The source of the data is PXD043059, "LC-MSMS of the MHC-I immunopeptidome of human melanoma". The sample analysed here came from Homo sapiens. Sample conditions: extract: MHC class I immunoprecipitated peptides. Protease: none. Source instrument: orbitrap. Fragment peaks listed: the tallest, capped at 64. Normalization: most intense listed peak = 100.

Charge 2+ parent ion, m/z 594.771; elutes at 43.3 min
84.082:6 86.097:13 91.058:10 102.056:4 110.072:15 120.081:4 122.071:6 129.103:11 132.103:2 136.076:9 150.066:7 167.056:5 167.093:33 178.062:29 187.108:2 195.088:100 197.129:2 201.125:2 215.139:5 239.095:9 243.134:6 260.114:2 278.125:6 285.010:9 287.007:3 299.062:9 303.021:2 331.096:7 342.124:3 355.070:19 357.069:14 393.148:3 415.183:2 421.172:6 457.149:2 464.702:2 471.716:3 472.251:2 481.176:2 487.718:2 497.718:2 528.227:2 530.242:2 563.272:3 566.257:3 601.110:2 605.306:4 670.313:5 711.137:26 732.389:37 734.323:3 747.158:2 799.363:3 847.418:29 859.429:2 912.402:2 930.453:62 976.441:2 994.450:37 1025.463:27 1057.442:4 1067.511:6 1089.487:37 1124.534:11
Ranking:
1. GHM[+15.9949]DSRLDEL: secure
PTMs: oxidation on M3; Chemical formula: C47H77N15O19S; Matched intensity: 53%; Cleavages seen: 6 of 9; From protein: Bromodomain-containing protein 8 (BRD8, Q9H0E9); Species: Homo sapiens; Residues the ladder does not order: S5-D8
Fragment matches: 132.10: y1 | 732.39: y6 | 847.42: y7 | 994.45: y8 | 566.26: y9²⁺ | 195.09: b2 | 342.12: b3 | 457.15: b4 | 464.70: b8²⁺ | 1057.44: b9 | 243.13: y2-H2O | 930.45: y8-CH4SO | 976.44: y8-H2O | 1067.51: y9-CH4SO | 278.13: b3-CH4SO | 167.09: a2 | 472.25: internal-DSRL | 86.10: imm. L/I | 102.06: imm. E | 110.07: imm. H